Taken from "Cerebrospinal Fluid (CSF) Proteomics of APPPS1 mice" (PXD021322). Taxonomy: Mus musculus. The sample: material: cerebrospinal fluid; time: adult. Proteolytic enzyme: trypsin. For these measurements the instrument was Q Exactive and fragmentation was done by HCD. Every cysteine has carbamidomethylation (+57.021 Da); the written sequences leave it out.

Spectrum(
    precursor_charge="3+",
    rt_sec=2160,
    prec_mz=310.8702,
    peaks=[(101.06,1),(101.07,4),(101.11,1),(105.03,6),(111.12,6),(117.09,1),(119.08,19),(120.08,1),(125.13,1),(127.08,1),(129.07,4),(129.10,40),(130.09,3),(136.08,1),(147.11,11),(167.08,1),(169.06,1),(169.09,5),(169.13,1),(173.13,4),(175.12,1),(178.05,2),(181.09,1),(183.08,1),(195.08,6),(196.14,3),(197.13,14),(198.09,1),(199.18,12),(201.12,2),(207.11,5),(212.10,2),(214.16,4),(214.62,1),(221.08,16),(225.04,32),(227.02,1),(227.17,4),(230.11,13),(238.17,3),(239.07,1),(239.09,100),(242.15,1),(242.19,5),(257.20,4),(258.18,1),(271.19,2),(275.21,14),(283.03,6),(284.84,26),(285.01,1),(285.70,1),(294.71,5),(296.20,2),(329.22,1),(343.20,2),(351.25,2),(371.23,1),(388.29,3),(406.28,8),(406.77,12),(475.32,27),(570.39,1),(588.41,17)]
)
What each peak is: 101.07 -> immonium Q, 101.11 -> immonium K, 129.10 -> y1-H2O, 130.09 -> y1-NH3, 147.11 -> y1, 212.10 -> b2-H2O, 230.11 -> b2, 238.17 -> y4++, 257.20 -> y2-H2O, 258.18 -> y2-NH3, 275.21 -> y2, 285.70 -> y5-H2O++, 294.71 -> y5++, 329.22 -> int SIK, 343.20 -> b3, 351.25 -> y6++, 388.29 -> y3, 406.28 -> y7-H2O++, 406.77 -> y7-NH3++, 475.32 -> y4, 570.39 -> y5-H2O, 588.41 -> y5
Best candidate: TQILSIKK (0.99)
PTMs: none | Molecular formula: C42H79N11O12 | Calculated mass: 929.5910 Da | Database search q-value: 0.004 | Protein match: Interleukin-1 receptor accessory protein (Il1rap, Q61730) | Residues: 313-320 | Organism: Mus musculus